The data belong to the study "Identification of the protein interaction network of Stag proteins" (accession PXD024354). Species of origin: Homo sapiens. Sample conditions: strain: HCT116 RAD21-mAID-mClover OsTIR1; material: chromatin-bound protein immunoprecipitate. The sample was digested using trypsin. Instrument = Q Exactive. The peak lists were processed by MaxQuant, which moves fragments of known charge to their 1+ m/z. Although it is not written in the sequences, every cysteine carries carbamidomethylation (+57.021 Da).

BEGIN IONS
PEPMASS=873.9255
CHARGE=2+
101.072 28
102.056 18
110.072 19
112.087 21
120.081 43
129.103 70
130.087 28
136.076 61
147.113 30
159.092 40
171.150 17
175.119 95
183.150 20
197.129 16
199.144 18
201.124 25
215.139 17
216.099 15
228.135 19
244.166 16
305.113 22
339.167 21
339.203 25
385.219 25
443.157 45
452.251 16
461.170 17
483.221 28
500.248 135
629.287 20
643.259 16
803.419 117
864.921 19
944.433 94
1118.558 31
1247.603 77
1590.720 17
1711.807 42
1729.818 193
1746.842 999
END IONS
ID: RVEDESLDNTWLNR
Confidence: fairly high
Modifications: none
Formula: C73H115N23O27
Error: +1.8 ppm
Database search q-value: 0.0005
Protein: Cohesin subunit SA-1 (STAG1, Q8WVM7)
Stretches of unproven order: R1-E3, S6-D8, N9-N13
Fragment matches: 102.056 = Imm-E, 112.087 = Imm-R-NH3, 159.092 = Imm-W, 175.119 = y1, 385.219 = b3, 483.221 = b4-NH3, 500.248 = b4, 629.287 = b5, 803.419 = y6, 864.921 = parent-H2O 2+, 944.433 = b8, 1118.558 = y9, 1247.603 = y10, 1746.842 = parent